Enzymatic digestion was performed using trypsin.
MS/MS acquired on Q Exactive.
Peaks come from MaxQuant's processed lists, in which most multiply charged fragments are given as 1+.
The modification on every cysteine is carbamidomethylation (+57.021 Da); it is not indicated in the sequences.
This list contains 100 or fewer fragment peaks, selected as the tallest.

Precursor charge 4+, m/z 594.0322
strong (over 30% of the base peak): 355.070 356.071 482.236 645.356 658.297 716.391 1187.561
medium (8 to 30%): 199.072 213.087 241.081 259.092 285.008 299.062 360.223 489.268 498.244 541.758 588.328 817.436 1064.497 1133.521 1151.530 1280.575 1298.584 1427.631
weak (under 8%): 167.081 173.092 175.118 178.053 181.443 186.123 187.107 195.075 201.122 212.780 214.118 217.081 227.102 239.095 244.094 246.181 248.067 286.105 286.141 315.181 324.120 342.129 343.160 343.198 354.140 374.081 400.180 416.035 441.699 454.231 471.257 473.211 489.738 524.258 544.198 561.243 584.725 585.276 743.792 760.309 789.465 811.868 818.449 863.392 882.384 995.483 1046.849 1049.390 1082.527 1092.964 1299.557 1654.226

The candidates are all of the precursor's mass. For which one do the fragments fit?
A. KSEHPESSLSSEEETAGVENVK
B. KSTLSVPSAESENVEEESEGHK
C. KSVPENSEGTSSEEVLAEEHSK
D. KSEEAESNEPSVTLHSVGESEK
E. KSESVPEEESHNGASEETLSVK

Best fit: A

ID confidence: 0.99
Marked peaks: b3++ = 173.092 | int(NV-CO) = 186.123 | int(SE-H2O) = 199.072 | int(SL) = 201.122 | int(NV) = 214.118 | int(SE) = 217.081 | int(PE) = 227.102 | int(EE-H2O) = 241.081 | int(EN) = 244.094 | y2 = 246.181 | int(EE) = 259.092 | int(GVE) = 286.141 | int(VEN) = 343.160 | y3-NH3 = 343.198 | int(SEH) = 354.140 | y3 = 360.223 | int(GVEN) = 400.180 | b8++ = 441.699 | y4-H2O = 471.257 | b4 = 482.236 | y4 = 489.268 | b9++ = 498.244 | b10++ = 541.758 | b11++ = 585.276 | y5 = 588.328 | y6 = 645.356 | y7 = 716.391 | y8 = 817.436 | b8 = 882.384 | b9 = 995.483 | b10-H2O = 1064.497 | b11-H2O = 1151.530 | b12-H2O = 1280.575 | b12 = 1298.584 | b13 = 1427.631